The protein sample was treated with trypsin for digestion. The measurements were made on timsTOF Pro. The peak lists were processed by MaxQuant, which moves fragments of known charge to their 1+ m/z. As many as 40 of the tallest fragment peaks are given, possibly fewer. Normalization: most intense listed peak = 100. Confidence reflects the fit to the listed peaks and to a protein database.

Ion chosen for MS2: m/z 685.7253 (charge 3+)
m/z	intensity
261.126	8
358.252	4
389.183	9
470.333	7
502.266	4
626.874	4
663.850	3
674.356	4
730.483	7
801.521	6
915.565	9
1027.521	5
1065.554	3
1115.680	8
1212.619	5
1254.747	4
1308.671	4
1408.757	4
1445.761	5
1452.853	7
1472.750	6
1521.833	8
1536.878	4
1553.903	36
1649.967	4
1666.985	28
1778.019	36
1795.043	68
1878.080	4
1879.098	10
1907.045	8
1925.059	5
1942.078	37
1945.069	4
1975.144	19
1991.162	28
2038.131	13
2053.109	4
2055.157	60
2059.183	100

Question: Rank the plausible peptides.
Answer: LM[+15.9949]QITSLHSLNAFLLPIK (99%)

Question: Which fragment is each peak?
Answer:
470.33 y4+
730.48 y6+
801.52 y7+
915.57 y8+
1115.68 y10+
626.87 y11++
1452.85 y13+
1553.90 y14+
1666.99 y15+
1795.04 y16+
1942.08 y17+
261.13 b2+
389.18 b3+
502.27 b4+
1027.52 b9+
1472.75 b13+
1536.88 y14-NH3+
1649.97 y15-NH3+
1778.02 y16-NH3+
1878.08 y17-CH4SO+
1925.06 y17-NH3+
1408.76 b13-CH4SO+
1521.83 b14-CH4SO+
2055.16 precursor+